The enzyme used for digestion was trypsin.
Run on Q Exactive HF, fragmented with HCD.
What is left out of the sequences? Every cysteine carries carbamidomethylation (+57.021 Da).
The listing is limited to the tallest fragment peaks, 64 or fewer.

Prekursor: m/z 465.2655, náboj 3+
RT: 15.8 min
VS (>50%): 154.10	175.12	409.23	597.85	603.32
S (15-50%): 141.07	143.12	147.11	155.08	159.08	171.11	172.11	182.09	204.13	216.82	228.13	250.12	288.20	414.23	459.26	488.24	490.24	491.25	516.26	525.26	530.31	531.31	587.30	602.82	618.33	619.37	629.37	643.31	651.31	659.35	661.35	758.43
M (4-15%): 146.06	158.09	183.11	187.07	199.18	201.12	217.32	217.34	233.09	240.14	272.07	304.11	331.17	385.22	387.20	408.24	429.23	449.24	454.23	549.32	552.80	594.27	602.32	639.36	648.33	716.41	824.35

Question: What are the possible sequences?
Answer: QAPPRQPPLPHR - confident, 99%

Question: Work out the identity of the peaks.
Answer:
  175.12 y1
  409.23 y3
  619.37 y5
  716.41 y6
  549.32 y9(2+)
  597.85 y10(2+)
  158.09 y1-NH3
  414.23 y7-NH3(2+)
  182.09 b2-H2O
  661.35 b6-NH3
  331.17 b6-NH3(2+)
  172.11 a2
  459.26 precursor-H2O(3+)

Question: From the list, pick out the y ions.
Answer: y1, y3, y5, y6, y9 and y10.

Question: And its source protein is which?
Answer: KH domain-containing, RNA-binding, signal transduction-associated protein 1 (KHDRBS1, Q29RQ2), residues 32 to 43.

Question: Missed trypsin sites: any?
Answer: Missed sites: 1, after R5.

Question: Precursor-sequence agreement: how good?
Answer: Taking 465.2652 as the calculated m/z, the error equals +0.6 ppm.